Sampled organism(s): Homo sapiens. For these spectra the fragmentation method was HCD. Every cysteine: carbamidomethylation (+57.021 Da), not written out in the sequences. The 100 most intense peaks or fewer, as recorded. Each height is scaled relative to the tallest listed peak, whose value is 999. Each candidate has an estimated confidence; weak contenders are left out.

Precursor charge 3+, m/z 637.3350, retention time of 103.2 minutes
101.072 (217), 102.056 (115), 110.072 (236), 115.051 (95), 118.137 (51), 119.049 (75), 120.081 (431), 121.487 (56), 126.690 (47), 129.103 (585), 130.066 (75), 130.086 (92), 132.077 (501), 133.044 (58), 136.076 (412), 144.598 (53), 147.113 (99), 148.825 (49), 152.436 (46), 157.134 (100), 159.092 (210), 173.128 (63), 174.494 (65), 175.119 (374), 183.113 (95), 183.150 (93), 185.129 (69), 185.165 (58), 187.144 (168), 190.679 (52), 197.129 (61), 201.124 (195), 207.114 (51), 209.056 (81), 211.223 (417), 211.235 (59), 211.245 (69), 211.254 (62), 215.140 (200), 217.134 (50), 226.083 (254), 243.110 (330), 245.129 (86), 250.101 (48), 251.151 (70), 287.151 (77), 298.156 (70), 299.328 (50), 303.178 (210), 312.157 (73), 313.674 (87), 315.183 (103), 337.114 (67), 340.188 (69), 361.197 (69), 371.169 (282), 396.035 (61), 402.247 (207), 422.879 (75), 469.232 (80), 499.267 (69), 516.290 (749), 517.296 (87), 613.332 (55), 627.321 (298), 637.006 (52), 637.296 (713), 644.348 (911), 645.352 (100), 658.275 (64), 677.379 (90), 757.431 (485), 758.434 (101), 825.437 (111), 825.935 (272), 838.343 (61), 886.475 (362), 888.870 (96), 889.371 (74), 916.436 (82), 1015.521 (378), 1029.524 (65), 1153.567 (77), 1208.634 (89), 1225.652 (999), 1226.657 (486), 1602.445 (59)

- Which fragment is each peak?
  101.072 is imm Q, 102.056 is imm E, 159.092 is imm W, 175.119 is y1, 226.083 is b2-NH3, 243.110 is b2, 303.178 is y2, 315.183 is internal WK, 340.188 is internal PIE, 371.169 is b3, 402.247 is y3, 469.232 is internal PIEE, 499.267 is y4-NH3, 516.290 is y4, 517.296 is y4 iso1, 613.332 is y10^2, 627.321 is y5-NH3, 644.348 is y5, 645.352 is y5 iso1, 677.379 is y11^2, 757.431 is y6, 758.434 is y6 iso1, 825.437 is y13-H2O^2, 825.935 is y13-NH3^2, 886.475 is y7, 1015.521 is y8, 1153.567 is b9, 1208.634 is y10-NH3, 1225.652 is y10, 1226.657 is y10 iso1

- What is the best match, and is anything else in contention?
  NQQWKPIEELQNVQR
Estimated probability: 99%

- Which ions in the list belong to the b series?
  b2, b3 and b9.